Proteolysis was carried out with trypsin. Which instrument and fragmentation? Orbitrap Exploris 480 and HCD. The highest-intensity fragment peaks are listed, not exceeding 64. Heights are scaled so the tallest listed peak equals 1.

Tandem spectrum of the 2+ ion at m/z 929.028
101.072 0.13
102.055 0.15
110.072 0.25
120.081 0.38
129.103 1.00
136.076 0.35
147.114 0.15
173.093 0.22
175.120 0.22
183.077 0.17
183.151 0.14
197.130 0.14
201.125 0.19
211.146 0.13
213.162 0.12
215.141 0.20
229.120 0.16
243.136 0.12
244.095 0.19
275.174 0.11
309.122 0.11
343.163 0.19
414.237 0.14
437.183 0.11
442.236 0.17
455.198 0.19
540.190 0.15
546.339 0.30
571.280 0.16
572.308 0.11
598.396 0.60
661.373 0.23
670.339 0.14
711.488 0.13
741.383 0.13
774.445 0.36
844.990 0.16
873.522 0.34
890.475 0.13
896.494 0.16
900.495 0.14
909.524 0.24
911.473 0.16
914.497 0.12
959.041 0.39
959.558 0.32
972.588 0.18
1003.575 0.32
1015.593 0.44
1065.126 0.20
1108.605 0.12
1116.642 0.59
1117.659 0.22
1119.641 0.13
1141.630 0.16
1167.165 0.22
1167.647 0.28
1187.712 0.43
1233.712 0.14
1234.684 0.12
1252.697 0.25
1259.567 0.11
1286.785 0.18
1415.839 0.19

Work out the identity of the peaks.
Imm-Q = 101.072; Imm-E = 102.055; y1-H2O+ = 129.103; Imm-Y = 136.076; y1+ = 147.114; y2+ = 275.174; b4+ = 343.163; a5+ = 414.237; b5+ = 442.236; b6+ = 571.280; y5+ = 598.396; b7+ = 670.339; y6+ = 711.488; b8+ = 741.383; y16++ = 900.495; y8+ = 1003.575; y10+ = 1187.712; y11+ = 1286.785; y12+ = 1415.839

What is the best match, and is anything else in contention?
GDLGVEVAIEYLPIIQK [confident, 99%]